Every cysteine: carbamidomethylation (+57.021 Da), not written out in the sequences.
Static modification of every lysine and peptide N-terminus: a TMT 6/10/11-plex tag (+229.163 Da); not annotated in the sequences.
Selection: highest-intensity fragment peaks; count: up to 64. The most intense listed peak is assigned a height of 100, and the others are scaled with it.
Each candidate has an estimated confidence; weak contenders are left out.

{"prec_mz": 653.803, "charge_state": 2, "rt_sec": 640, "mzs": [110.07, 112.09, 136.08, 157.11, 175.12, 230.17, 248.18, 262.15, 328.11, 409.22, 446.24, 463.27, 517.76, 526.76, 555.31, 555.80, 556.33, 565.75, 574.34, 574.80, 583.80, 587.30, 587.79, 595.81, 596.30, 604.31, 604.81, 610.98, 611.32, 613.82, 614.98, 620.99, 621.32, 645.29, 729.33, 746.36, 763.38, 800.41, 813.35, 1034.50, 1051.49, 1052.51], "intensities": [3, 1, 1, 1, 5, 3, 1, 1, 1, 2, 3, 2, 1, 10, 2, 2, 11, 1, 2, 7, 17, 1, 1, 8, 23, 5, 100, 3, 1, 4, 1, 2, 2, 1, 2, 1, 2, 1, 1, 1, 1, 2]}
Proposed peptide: SES[+79.9663]REYAR
Match confidence: 85%
Lower-ranked matches: other (confidence 15%)
Mods: phosphorylation on S3; Formula: C48[13C]4H85N15[15N]O21P; Monoisotopic mass: 1305.5917 Da; Protein's organism: Danio rerio
Assigned peaks: immonium R-NH3 = 112.09, immonium Y = 136.08, y1-H2O = 157.11, y1 = 175.12, whole tag = 230.17, y3 = 409.22, b2 = 446.24, b7-H3PO4++ = 517.76, precursor-H3PO4++ = 604.81, precursor-NH3++ = 645.29, y6-H3PO4 = 763.38, b5-H3PO4 = 800.41, b7-H3PO4 = 1034.50

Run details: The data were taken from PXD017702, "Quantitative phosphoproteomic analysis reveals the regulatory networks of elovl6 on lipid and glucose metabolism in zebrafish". Biological source: Danio rerio. The sample: material: liver; extract: IMAC phosphopeptide enrichment; tmt mix: wild type and elovl6 knockout livers. The peptides come from proteins digested with trypsin. Peptides were fragmented with HCD and the spectra were recorded on Q Exactive Plus.